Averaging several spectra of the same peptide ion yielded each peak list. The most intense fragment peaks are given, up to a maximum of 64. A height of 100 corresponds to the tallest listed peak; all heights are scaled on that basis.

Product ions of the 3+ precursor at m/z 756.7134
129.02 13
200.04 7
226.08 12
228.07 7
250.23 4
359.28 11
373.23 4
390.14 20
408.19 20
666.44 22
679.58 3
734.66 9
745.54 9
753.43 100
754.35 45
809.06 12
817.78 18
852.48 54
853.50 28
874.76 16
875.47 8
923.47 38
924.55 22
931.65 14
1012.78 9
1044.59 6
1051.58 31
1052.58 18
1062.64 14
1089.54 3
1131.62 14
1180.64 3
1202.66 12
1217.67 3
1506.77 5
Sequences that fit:
1) EDYLNKPQTQQAVSYLQSR: 99%
Elemental formula: C98H154N28O34 | Monoisotopic mass: 2267.1182 Da | Share of listed intensity explained: 75% | Bonds covered: 9 of 18 | Protein match: Glycosyl hydrolase DigH (digH, P64426) | Residues: 418-436 | Species: Escherichia coli
Peak identities: y5 (666.44) | y6 (753.43) | y7 (852.48) | y8 (923.47) | y9 (1051.58) | y14(2+) (817.78) | y17(2+) (1012.78) | b3 (408.19) | b9 (1089.54) | b10 (1217.67) | y3-17 (373.23) | b2-17 (228.07) | y3 or b3-18 (390.14) | y15(2+) or b15-18(2+) (874.76) | y6 isotope (754.35) | y7 isotope (853.50) | y8 isotope (924.55) | y9 isotope (1052.58)

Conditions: The biological material was derived from Escherichia coli. Fragmentation mode: HCD. Fragment masses are of low resolution, good to about 0.5 m/z.